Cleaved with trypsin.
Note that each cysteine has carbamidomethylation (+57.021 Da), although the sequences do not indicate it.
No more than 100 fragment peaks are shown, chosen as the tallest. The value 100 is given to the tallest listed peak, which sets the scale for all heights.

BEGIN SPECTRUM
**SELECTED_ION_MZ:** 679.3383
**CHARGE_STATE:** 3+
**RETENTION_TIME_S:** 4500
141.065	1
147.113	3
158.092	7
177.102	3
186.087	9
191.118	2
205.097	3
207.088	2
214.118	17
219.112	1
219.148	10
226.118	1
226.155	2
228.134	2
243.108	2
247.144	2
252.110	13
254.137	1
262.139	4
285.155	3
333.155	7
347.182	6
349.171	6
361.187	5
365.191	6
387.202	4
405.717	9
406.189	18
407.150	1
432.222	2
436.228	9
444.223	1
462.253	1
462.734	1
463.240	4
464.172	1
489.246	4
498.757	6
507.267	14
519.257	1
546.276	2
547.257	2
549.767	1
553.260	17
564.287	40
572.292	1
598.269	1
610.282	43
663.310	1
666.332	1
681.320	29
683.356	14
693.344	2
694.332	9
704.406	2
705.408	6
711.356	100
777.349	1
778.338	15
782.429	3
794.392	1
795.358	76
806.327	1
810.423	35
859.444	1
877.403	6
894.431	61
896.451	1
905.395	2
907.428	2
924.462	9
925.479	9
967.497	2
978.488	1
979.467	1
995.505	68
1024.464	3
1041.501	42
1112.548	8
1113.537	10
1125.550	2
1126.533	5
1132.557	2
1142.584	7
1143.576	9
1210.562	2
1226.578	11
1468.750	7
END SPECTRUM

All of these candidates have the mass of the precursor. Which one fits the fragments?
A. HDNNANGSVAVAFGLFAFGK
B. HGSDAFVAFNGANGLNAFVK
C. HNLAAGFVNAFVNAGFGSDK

C - HNLAAGFVNAFVNAGFGSDK. Count of matched b and y ions: 2 for A, 1 for B and 25 for C.

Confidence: near certain
Peaks accounted for: y1 = 147.113 | internal NA-CO = 158.092 | internal GF-CO = 177.102 | internal NA = 186.087 | internal AF-CO = 191.118 | internal GF = 205.097 | internal VN = 214.118 | internal AF = 219.112 | internal FV-CO = 219.148 | internal NL = 228.134 | internal NAG = 243.108 | internal FV = 247.144 | b2 = 252.110 | b5 2+ = 254.137 | y2 = 262.139 | internal VNA = 285.155 | internal NAF = 333.155 | b3-H2O = 347.182 | y3 = 349.171 | internal FVN = 361.187 | b3 = 365.191 | b8 2+ = 405.717 | y4 = 406.189 | internal FVNA = 432.222 | b4 = 436.228 | b9 2+ = 462.734 | b10-H2O 2+ = 489.246 | b5 = 507.267 | b6-H2O = 546.276 | b6-NH3 = 547.257 | y5 = 553.260 | b6 = 564.287 | y6 = 610.282 | y7-H2O = 663.310 | y7 = 681.320 | a7 = 683.356 | b7-H2O = 693.344 | b7-NH3 = 694.332 | b7 = 711.356 | y8-H2O = 777.349 | y8-NH3 = 778.338 | a8 = 782.429 | y8 = 795.358 | b8 = 810.423 | y9-NH3 = 877.403 | y9 = 894.431 | b9 = 924.462 | b10-NH3 = 978.488 | b10 = 995.505 | y10-NH3 = 1024.464 | y10 = 1041.501 | y11 = 1112.548 | b11-NH3 = 1125.550 | b11 = 1142.584 | y12 = 1226.578